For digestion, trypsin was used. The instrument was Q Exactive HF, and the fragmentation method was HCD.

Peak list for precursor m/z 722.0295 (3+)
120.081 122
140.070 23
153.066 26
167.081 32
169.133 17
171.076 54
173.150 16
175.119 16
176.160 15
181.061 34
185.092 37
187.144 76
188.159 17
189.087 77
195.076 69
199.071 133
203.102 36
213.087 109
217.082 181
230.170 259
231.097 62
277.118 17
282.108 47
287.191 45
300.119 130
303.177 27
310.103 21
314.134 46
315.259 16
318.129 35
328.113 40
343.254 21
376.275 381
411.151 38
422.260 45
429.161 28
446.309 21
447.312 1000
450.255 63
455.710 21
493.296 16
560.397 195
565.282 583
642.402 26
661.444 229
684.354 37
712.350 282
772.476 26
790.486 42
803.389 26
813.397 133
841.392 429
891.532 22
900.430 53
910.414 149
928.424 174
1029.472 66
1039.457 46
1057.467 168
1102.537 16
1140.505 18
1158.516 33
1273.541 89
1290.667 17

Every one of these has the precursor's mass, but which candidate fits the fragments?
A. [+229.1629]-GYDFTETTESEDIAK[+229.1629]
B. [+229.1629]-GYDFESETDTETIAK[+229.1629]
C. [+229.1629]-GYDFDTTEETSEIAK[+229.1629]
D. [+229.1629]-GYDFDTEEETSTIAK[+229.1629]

Answer: B ([+229.1629]-GYDFESETDTETIAK[+229.1629]). Matching the b and y ions to the spectrum gives 8 for A, 15 for B, 10 for C and 10 for D.

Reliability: 99%
Ions assigned:
447.31	y2
565.28	b3
841.39	b5
376.28	y1
712.35	b4
230.17	whole tag
661.44	y4
560.40	y3
217.08	ES internal
928.42	b6
1057.47	b7
910.41	b6-H2O
199.07	ES-H2O internal
813.40	a5
300.12	SET-H2O internal
120.08	F immonium
213.09	ET-H2O internal
1273.54	b9
189.09	ES-CO internal
1029.47	a7
450.26	b2
231.10	ET internal
900.43	a6
1039.46	b7-H2O
287.19	b1
422.26	a2
790.49	y5
684.35	a4
203.10	ET-CO internal
318.13	SET internal
1158.52	b8
772.48	y5-H2O
891.53	y6
1140.51	b8-H2O
277.12	FE internal